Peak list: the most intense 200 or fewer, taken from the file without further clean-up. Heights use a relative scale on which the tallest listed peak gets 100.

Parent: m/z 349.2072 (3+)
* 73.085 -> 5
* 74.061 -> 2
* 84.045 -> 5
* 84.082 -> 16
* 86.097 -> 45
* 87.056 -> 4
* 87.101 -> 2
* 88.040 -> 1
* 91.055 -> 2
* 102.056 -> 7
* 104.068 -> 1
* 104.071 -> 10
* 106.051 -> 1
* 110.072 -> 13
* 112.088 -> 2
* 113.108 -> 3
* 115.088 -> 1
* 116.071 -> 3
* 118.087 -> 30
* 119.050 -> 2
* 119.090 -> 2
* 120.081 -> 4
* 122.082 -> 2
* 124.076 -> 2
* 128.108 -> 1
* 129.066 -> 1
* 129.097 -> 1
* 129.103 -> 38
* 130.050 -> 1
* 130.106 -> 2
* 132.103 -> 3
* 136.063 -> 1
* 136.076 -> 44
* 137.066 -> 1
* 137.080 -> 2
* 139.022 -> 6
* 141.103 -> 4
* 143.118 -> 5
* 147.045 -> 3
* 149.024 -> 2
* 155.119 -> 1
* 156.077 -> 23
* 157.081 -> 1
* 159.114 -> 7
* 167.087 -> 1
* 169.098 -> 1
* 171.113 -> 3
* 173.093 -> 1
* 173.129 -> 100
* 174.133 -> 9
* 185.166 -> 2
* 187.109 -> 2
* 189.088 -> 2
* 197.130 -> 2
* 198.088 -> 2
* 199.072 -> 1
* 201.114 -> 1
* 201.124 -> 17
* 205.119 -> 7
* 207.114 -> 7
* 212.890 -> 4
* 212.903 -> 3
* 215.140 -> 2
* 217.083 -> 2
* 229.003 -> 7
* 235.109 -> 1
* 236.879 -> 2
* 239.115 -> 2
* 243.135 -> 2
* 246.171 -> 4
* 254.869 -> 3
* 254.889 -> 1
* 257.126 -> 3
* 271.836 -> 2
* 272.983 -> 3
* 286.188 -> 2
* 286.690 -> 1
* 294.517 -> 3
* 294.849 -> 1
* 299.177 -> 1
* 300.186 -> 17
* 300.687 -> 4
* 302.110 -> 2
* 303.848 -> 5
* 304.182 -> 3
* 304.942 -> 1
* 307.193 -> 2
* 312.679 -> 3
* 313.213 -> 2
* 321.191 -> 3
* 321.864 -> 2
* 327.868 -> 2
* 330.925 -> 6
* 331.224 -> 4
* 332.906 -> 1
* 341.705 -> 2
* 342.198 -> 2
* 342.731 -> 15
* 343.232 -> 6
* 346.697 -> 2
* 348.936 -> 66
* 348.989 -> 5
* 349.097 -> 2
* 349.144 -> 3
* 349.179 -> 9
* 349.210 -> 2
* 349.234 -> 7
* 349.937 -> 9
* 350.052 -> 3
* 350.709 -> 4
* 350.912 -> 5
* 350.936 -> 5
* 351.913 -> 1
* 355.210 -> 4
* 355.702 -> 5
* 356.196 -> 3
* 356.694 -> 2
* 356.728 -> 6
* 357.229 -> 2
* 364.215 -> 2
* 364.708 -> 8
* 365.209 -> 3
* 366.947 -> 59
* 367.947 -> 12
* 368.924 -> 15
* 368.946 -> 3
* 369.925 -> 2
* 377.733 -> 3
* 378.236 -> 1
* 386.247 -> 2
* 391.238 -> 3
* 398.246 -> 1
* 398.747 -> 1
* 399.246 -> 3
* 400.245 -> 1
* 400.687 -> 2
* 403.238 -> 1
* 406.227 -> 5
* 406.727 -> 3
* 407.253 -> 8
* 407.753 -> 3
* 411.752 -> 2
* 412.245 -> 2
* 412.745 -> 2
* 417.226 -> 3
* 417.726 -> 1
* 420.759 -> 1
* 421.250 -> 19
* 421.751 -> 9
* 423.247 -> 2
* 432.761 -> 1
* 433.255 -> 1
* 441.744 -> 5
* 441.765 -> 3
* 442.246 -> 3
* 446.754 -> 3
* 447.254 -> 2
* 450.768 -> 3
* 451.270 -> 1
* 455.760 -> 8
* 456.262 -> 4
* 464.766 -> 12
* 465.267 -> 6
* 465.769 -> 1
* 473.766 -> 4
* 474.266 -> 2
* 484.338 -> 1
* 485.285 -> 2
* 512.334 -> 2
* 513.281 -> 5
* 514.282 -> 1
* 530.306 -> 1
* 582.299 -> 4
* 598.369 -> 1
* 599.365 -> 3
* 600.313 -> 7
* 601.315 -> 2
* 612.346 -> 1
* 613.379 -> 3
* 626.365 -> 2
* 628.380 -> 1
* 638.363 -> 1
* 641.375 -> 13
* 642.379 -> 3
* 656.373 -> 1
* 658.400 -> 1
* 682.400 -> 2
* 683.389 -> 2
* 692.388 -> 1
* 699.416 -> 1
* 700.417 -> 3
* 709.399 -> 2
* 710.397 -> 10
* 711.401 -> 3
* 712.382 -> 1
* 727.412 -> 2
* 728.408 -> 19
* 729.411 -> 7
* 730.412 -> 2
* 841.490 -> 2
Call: SLKNRIESV
Match confidence: fairly confident, 95%
Alternative assignments: -
Mods: none
Chemical formula: C44H80N14O15
Calculated monoisotopic mass: 1044.5928 Da
Precursor error: +6.7 ppm
Explained intensity: 33%
Bond coverage: 5 of 8
Protein match: Rho GTPase-activating protein 11A (ARHGAP11A, Q6P4F7)
Position in protein: 469-477
Protein's organism: Homo sapiens
What each peak is:
| m/z | ion |
|---|---|
| 118.09 | y1 |
| 205.12 | y2 |
| 423.25 | y7²⁺ |
| 201.12 | b2 |
| 599.37 | b5 |
| 300.19 | b5²⁺ |
| 356.73 | b6²⁺ |
| 841.49 | b7 |
| 421.25 | b7²⁺ |
| 464.77 | b8²⁺ |
| 187.11 | y2-H2O |
| 412.25 | b7-H2O²⁺ |
| 455.76 | b8-H2O²⁺ |
| 173.13 | a2 |
| 399.25 | internal-KNR |
| 512.33 | internal-LKNR |
| 513.28 | internal-NRIE |
| 84.05 | immonium E-H2O |
| 84.08 | immonium K-NH3 |
| 86.10 | immonium L/I |
| 87.06 | immonium N |
| 102.06 | immonium E |
| 112.09 | immonium R-NH3 |
| 87.10 | immonium L/I+i |
| 119.09 | y1+i |
| 174.13 | a2+i |
| 300.69 | b5²⁺+i |
| 357.23 | b6²⁺+i |
| 412.75 | b7-H2O²⁺+i |
| 421.75 | b7²⁺+i |
| 456.26 | b8-H2O²⁺+i |
| 465.27 | b8²⁺+i |
| 465.77 | b8²⁺+2i |
| 514.28 | internal-NRIE+i |

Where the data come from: Organism: Homo sapiens. The workflow contained no protease digestion step. Data were collected with HCD fragmentation on Q Exactive HF.